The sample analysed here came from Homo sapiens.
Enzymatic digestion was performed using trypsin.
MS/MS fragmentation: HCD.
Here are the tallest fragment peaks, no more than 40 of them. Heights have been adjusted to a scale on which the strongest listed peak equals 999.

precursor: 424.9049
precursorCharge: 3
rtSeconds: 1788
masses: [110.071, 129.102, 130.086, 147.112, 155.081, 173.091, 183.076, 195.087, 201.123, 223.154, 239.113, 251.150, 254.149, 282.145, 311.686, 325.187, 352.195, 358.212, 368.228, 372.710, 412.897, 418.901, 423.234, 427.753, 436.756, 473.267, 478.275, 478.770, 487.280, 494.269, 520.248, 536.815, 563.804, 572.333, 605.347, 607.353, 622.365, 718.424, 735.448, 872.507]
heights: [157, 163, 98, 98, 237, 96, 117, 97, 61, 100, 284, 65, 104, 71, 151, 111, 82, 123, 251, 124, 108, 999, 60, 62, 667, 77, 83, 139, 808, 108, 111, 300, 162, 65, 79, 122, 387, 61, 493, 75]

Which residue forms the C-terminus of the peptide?
Lysine, written K.

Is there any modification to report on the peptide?
No, nothing to report.

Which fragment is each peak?
110.071 [imm H] | 129.102 [y1-18] | 130.086 [y1-17] | 147.112 [y1] | 173.091 [a2] | 183.076 [b2-18] | 201.123 [internal VT] | 223.154 [internal HI-28] | 239.113 [internal TH] | 251.150 [internal HI] | 282.145 [b3-18] | 311.686 [y5^2+] | 325.187 [y8^3+] | 352.195 [internal THI] | 358.212 [y9^3+] | 368.228 [y6^2+] | 418.901 [parent-18^3+] | 436.756 [y7^2+] | 473.267 [b9-18^2+] | 478.275 [y8-18^2+] | 478.770 [y8-17^2+] | 487.280 [y8^2+] | 520.248 [b5-18] | 536.815 [y9^2+] | 563.804 [b10^2+] | 572.333 [y10^2+] | 622.365 [y5] | 718.424 [y6-17] | 735.448 [y6] | 872.507 [y7]

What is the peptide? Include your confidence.
- EAVTHIGRVYK (near certain, 99%)